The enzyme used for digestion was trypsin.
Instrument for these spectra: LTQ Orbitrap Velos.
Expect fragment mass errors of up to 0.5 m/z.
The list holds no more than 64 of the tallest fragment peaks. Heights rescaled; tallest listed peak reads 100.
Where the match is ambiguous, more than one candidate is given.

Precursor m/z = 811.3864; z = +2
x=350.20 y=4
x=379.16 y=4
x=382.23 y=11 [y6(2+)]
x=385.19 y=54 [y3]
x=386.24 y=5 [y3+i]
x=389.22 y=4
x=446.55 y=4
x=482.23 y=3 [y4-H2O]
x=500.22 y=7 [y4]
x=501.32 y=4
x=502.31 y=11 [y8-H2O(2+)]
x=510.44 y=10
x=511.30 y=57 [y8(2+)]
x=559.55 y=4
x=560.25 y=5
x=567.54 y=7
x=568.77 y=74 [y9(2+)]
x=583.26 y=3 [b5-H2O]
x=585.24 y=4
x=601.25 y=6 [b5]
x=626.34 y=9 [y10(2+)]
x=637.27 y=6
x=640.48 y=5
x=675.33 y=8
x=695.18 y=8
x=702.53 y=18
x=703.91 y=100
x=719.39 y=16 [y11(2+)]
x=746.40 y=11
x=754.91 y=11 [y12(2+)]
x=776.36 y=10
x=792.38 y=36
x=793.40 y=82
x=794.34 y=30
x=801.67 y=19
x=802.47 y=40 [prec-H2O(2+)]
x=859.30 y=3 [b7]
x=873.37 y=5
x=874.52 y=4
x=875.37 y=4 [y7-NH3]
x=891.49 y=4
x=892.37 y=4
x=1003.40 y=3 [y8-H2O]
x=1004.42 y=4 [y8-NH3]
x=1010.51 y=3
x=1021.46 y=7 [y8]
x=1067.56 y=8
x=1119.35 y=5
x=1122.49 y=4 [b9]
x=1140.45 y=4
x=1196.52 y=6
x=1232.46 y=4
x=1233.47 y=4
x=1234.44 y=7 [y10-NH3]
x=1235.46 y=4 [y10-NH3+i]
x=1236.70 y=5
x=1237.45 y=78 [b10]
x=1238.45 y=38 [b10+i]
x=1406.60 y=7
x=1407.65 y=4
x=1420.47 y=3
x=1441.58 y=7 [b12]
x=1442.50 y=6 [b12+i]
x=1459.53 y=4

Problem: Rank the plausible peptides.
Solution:
1. IAWDDEETR[Label:13C(6)]DGFR[Label:13C(6)], probability 99%

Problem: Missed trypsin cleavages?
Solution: It has none.